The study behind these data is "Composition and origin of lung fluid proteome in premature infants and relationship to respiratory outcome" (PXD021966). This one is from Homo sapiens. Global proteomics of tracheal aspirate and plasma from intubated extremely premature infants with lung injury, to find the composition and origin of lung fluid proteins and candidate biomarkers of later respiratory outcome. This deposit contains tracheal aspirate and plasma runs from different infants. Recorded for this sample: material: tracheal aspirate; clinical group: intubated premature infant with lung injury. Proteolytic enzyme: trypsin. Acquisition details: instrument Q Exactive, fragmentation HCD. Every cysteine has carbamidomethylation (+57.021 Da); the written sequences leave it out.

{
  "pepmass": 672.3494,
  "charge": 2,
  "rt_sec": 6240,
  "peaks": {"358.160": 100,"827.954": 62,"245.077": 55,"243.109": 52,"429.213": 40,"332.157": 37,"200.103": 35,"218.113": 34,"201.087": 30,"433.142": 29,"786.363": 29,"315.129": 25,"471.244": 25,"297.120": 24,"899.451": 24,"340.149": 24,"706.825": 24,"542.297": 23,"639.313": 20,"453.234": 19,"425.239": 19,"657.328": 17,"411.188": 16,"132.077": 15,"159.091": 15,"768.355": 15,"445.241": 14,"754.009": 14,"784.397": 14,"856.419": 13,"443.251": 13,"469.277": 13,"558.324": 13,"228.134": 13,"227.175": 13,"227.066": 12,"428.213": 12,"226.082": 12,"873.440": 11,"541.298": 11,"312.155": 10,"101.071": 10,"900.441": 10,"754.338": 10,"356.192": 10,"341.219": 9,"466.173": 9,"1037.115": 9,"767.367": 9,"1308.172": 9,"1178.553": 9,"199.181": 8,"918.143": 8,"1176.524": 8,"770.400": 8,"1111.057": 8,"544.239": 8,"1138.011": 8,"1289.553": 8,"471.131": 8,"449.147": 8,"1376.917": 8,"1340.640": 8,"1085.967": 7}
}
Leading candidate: EDLIWELLNQA, probability 99%
PTMs: none | Calculated monoisotopic mass: 1342.6769 Da | Precursor error: +5.5 ppm | Share of listed intensity explained: 67% | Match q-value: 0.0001 | From protein: Serotransferrin (TF, P02787) | Protein's organism: Homo sapiens | Observed mass: 1342.684 Da
Explained peaks: 101.071 immonium Q, 159.091 immonium W, 199.181 LI-CO internal, 200.103 y2-H2O, 201.087 y2-NH3, 218.113 y2, 227.066 b2-H2O, 227.175 LI internal, 228.134 LN internal, 243.109 NQ internal, 245.077 b2, 315.129 y3-NH3, 332.157 y3, 340.149 b3-H2O, 341.219 LLN internal, 356.192 LNQ internal, 358.160 b3, 428.213 y4-NH3, 429.213 IWE internal, 443.251 a4, 445.241 y4, 453.234 b4-H2O, 469.277 LLNQ internal, 471.244 b4, 541.298 y5-NH3, 542.297 LIWE internal, 558.324 y5, 639.313 b5-H2O, 657.328 b5, 768.355 b6-H2O, 786.363 b6, 856.419 y7-NH3, 873.440 y7, 899.451 b7